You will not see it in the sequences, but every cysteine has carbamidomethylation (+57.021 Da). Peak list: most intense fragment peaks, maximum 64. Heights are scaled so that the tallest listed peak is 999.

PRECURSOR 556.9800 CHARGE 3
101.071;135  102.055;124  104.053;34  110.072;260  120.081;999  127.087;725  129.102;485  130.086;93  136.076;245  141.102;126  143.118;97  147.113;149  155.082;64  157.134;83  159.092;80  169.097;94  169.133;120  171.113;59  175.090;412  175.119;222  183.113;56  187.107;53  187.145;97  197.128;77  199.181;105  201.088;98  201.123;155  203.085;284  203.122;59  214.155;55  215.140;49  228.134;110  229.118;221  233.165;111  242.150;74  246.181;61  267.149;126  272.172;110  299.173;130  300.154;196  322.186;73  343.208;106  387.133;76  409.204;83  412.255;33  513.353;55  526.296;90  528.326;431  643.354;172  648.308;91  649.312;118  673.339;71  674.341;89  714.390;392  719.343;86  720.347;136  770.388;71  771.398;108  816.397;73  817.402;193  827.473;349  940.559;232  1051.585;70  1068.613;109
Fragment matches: y1 +R (175.119) | y2 +P (272.172) | y3 +A (343.208) | y5 +GK (528.326) | y6 +D (643.354) | y7 +A (714.390) | y8 +I (827.473) | y9 +L (940.559) | y10 +Q (1068.613) | b2 +AM (203.085) | y10-NH3 (1051.585) | y10-NH3^2 (526.296) | a2 (175.090) | internal AVQ (299.173) | internal VEA (300.154) | internal AVQL (412.255) | Imm-Q (101.071) | Imm-E (102.055) | Imm-M (104.053)
Call: AMVEAVQLIADGKAPR [fairly confident]
Modifications: none; Formula: C72H125N21O22S; Theoretical neutral mass: 1667.9029 Da; Mass error: +9.2 ppm; Source protein: Mitochondrial 10-formyltetrahydrofolate dehydrogenase (ALDH1L2, Q3SY69); Measured neutral mass: 1667.918 Da

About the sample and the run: Sample species: Homo sapiens. Sample details: material: primary fibroblasts; treatment: interleukin 1-beta; extract: cytoplasmic fraction; method: Q Exactive, data-dependent, label-free. Digest: trypsin. Fragmented using HCD.